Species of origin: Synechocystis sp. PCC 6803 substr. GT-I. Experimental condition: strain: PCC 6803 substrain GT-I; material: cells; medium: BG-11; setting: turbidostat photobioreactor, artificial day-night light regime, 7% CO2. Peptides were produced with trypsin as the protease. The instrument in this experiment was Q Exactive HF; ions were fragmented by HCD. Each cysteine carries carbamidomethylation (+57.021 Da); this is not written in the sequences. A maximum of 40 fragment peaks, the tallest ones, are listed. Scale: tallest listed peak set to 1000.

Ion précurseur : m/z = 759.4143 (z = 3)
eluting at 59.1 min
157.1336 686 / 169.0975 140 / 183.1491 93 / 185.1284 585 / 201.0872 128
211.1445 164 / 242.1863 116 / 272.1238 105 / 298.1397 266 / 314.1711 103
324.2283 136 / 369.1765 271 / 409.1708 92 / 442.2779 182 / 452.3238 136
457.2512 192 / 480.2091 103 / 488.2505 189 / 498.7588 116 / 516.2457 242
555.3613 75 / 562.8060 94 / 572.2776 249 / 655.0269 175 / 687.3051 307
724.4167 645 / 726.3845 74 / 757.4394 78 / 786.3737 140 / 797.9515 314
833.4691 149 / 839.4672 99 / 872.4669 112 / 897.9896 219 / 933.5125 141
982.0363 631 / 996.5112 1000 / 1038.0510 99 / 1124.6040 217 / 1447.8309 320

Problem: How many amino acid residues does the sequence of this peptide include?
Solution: Residues: 21.

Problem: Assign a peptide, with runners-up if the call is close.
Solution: ALEPAEAFPLLKPLVN(deam)DANPR
Probability: 99%
Competing matches: nothing close

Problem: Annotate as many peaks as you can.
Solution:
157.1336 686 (a(2)) / 169.0975 140 (internal PA) / 183.1491 93 (internal PL-CO) / 185.1284 585 (b(2)) / 201.0872 128 (internal AE)
211.1445 164 (internal PL) / 242.1863 116 (internal LK) / 272.1238 105 (internal AEA) / 298.1397 266 (internal EPA) / 314.1711 103 (b(3))
324.2283 136 (internal PLL) / 369.1765 271 (internal PAEA) / 409.1708 92 (?) / 442.2779 182 (?) / 452.3238 136 (internal PLLK)
457.2512 192 (y(4)) / 480.2091 103 (?) / 488.2505 189 (?) / 498.7588 116 (y(9) 2+) / 516.2457 242 (internal PAEAF)
555.3613 75 (?) / 562.8060 94 (y(10) 2+) / 572.2776 249 (y(5)) / 655.0269 175 (y(18) 3+) / 687.3051 307 (y(6))
724.4167 645 (y(13) 2+) / 726.3845 74 (?) / 757.4394 78 (?) / 786.3737 140 (y(7)) / 797.9515 314 (y(14) 2+)
833.4691 149 (y(15) 2+) / 839.4672 99 (?) / 872.4669 112 (?) / 897.9896 219 (y(16) 2+) / 933.5125 141 (y(17) 2+)
982.0363 631 (y(18) 2+) / 996.5112 1000 (y(9)) / 1038.0510 99 (y(19)-NH3 2+) / 1124.6040 217 (y(10)) / 1447.8309 320 (y(13))